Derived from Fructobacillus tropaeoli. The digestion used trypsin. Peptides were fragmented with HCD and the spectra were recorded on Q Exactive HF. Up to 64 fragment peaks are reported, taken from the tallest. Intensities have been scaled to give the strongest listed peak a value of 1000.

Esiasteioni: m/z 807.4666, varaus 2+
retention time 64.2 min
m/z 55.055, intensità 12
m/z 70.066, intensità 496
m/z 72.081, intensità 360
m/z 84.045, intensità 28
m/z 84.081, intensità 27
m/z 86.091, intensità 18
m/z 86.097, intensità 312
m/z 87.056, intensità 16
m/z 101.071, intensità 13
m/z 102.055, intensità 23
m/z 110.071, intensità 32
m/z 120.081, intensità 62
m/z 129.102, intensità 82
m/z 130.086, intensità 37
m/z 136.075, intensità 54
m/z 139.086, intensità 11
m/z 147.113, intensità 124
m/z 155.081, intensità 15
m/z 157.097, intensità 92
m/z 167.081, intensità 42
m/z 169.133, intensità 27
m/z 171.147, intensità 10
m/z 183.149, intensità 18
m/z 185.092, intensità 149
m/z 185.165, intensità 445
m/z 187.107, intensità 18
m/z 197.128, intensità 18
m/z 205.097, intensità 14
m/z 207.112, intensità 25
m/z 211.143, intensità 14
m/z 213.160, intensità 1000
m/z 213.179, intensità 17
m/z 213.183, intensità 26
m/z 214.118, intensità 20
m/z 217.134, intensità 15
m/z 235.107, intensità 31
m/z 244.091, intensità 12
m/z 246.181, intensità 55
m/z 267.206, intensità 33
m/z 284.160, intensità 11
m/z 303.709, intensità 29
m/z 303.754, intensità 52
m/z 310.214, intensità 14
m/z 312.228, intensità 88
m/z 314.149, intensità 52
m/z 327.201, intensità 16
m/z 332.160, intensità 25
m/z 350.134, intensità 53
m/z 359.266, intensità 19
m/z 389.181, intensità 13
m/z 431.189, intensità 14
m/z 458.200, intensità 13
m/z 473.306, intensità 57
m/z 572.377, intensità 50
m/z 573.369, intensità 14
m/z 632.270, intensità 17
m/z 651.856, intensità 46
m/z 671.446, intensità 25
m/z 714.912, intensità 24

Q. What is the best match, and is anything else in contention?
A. IVVPSFGNEVVNLVK
P(correct): 0.99

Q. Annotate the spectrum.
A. 147.113 is y1 | 246.181 is y2 | 359.266 is y3 | 473.306 is y4 | 572.377 is y5 | 671.446 is y6 | 651.856 is y12²⁺ | 213.160 is b2 | 312.228 is b3 | 129.102 is y1-H2O | 130.086 is y1-NH3 | 185.165 is a2 | 157.097 is int. PS-CO | 167.081 is int. PS-H2O | 169.133 is int. VP-CO | 185.092 is int. PS | 197.128 is int. VP | 205.097 is int. FG | 207.112 is int. SF-CO | 214.118 is int. VN | 235.107 is int. SF | 244.091 is int. NE | 284.160 is int. VPS | 314.149 is int. PSF-H2O | 327.201 is int. VNL | 332.160 is int. PSF | 389.181 is int. PSFG | 632.270 is int. PSFGNE | 70.066 is immonium P | 72.081 is immonium V | 84.045 is immonium E-H2O | 84.081 is immonium K-NH3 | 86.097 is immonium L/I | 87.056 is immonium N | 102.055 is immonium E | 120.081 is immonium F